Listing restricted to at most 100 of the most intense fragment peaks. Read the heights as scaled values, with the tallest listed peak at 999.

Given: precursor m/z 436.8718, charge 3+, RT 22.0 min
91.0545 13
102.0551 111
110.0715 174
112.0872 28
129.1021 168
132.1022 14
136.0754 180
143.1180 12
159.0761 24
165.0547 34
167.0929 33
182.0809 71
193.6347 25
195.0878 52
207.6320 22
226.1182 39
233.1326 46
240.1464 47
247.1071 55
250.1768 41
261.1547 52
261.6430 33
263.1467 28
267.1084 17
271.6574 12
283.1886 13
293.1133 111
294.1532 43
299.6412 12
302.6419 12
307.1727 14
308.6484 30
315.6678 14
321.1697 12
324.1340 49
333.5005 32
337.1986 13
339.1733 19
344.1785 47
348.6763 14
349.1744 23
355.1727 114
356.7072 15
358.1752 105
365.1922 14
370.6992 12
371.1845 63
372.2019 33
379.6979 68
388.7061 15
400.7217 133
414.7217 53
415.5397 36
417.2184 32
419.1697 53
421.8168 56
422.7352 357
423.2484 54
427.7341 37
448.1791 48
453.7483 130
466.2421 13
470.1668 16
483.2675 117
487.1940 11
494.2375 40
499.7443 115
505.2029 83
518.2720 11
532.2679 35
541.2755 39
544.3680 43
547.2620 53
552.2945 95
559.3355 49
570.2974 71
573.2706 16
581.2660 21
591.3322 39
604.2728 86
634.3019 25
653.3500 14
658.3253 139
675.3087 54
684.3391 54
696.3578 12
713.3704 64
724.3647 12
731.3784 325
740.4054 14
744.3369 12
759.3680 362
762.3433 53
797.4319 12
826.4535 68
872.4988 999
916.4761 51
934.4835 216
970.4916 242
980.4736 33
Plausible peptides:
#1 RM(ox)DKSAVGHEY (prob. 99%)
Monoisotopic mass: 1307.5928 Da
Matched intensity: 28%
Fragment assignments: imm(E) at 102.0551 | imm(H) at 110.0715 | imm(R-NH3) at 112.0872 | imm(Y) at 136.0754 | y1 at 182.0809 | b2-CH4SO at 240.1464 | y2-H2O at 293.1133 | y5++ at 302.6419 | b5-H2O++ at 308.6484 | b3-CH4SO at 355.1727 | precursor-CH4SO+++ at 415.5397 | b3 at 419.1697 | y3 at 448.1791 | b4-CH4SO at 483.2675 | y4-H2O at 487.1940 | b9++ at 499.7443 | y4 at 505.2029 | b4 at 547.2620 | b5-CH4SO at 570.2974 | y5 at 604.2728 | b5 at 634.3019 | y6 at 675.3087 | b7-CH4SO at 740.4054 | y7-H2O at 744.3369 | y7 at 762.3433 | b9-CH4SO at 934.4835 | b9-H2O at 980.4736

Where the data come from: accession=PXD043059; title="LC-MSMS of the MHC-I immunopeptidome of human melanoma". Taxon: Homo sapiens. Sample details: extract: MHC class I immunoprecipitated peptides. No digest: the peptides were measured without adding a protease. Measurements were performed with orbitrap as the instrument.